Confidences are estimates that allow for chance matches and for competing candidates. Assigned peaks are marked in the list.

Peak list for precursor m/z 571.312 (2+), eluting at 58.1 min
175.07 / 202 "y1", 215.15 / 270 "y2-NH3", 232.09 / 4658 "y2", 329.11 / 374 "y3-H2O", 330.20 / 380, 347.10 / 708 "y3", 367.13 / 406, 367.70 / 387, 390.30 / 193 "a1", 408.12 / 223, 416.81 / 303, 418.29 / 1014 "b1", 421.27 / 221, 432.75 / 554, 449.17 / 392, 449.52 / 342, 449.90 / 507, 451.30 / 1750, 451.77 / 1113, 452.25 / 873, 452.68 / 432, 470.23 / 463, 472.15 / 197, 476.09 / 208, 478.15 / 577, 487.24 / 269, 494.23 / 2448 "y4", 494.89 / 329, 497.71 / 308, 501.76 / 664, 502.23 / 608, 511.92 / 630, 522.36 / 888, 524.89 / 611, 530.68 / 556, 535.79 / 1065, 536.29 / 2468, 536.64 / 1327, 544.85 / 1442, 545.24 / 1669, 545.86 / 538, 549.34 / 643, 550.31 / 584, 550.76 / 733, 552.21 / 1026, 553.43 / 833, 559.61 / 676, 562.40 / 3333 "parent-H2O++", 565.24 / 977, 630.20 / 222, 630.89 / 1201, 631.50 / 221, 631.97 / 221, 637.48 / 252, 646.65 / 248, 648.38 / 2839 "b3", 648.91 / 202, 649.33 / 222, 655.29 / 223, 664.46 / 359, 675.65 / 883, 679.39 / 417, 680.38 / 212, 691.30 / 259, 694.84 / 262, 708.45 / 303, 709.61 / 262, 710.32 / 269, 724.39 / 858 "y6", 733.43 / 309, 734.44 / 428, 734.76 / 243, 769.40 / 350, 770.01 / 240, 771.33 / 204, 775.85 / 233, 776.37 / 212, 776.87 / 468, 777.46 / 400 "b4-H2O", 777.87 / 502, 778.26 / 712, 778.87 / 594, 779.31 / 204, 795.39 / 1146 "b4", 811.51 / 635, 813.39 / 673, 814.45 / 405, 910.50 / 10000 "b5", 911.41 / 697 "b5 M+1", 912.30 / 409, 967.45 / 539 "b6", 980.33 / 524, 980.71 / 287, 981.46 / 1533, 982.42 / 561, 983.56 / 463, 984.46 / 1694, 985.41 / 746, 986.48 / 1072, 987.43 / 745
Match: (+304.21)-ITEFDGR, secure
Modifications: a TMTpro tag on the N-terminus
Theoretical neutral mass: 1140.6100 Da
Share of listed intensity explained: 38%
Cleavages seen: 5 of 6
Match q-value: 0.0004
Protein: Dihydrolipoyl dehydrogenase (KY5_0322, A0A291Q0T0)
Position in protein: 109-115
Order not shown by the fragments: T2-E3

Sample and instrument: Organism of origin: Streptomyces formicae. The sample: material: whole-cell biomass; medium: SFM agar; time: 5 days growth. The digest was prepared with trypsin. Setup: Orbitrap Eclipse, CID. Fragment tolerance: 0.5 m/z.